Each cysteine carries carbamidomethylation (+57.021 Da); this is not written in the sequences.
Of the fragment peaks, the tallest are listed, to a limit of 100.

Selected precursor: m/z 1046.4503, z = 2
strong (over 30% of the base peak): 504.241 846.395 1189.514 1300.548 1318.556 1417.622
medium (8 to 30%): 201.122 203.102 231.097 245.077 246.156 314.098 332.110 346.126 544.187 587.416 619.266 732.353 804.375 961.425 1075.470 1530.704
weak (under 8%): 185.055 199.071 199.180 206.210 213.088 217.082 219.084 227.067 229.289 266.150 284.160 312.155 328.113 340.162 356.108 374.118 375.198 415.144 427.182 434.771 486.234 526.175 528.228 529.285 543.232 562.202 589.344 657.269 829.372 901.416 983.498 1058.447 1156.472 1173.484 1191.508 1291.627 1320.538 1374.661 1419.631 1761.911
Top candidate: TEDESLVENNDNIDEEAR
How sure: confident
Modified residues: none
Monoisotopic mass: 2090.8876 Da
Matched intensity: 85%
Organism: Homo sapiens
Order not fixed by the main ion series: T1-E2, E4-S5, A17-R18
Peak labels: 199.071 internal ES-18; 201.122 internal SL; 203.102 a2; 213.088 b2-18; 217.082 internal ES; 227.067 internal ED-18; 231.097 b2; 245.077 internal ED; 246.156 y2; 314.098 internal DES-18; 328.113 b3-18; 332.110 internal DES; 346.126 b3; 356.108 internal EDE-18; 374.118 internal EDE; 375.198 y3; 486.234 y4-18; 504.241 y4; 544.187 b5-18; 562.202 b5; 619.266 y5; 657.269 b6-18; 732.353 y6; 829.372 y7-17; 846.395 y7; 961.425 y8; 1058.447 y9-17; 1075.470 y9; 1189.514 y10; 1300.548 y11-18; 1318.556 y11; 1417.622 y12; 1530.704 y13

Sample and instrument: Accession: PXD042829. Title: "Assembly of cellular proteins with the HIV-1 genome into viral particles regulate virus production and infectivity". The sample comes from Homo sapiens. Sample details: strain: SupT1; material: Flag immunoprecipitate from cell lysate. Peptides were generated by digestion with trypsin. Note that the instrument was Q Exactive. Charge deconvolution was applied to those fragments whose charge was readable.